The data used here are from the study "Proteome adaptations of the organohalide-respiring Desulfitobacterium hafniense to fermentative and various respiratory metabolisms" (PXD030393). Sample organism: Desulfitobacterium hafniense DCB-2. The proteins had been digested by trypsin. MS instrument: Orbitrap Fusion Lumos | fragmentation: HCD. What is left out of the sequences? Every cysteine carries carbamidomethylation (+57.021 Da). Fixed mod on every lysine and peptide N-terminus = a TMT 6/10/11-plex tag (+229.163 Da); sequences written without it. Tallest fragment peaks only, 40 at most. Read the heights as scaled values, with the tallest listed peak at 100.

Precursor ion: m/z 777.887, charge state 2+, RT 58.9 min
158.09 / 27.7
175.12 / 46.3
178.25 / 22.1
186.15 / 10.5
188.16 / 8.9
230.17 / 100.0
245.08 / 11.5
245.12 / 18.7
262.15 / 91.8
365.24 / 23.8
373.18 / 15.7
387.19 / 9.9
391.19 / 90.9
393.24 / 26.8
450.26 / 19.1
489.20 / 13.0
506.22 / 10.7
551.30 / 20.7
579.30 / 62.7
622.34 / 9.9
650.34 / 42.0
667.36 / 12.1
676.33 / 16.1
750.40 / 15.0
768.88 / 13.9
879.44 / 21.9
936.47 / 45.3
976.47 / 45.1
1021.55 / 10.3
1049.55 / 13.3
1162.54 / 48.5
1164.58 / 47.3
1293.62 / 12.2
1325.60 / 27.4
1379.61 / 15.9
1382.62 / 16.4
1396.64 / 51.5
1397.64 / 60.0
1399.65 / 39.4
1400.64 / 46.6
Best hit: YGEAQTGIDESR, almost certain
Theoretical neutral mass: 1553.7525 Da | Protein's organism: Desulfitobacterium hafniense | Residues whose order the peaks leave open: Q5-T6
What each peak is: intact tag (230.17), y(2) (262.15), y(3) (391.19), b(3) (579.30), y(11) (1162.54), b(9) (1164.58), y(1) (175.12), b(7) (936.47), y(9) (976.47), b(4) (650.34), y(1)-NH3 (158.09), b(1) (393.24), a(1) (365.24), b(6) (879.44), a(3) (551.30), b(2) (450.26), y(2)-NH3 (245.12), y(6) (676.33), y(3)-H2O (373.18), p-H2O++ (768.88), b(8) (1049.55), y(4)-NH3 (489.20), b(10) (1293.62), internal DE (245.08), y(4) (506.22), a(8) (1021.55), internal TGID (387.19), a(4) (622.34)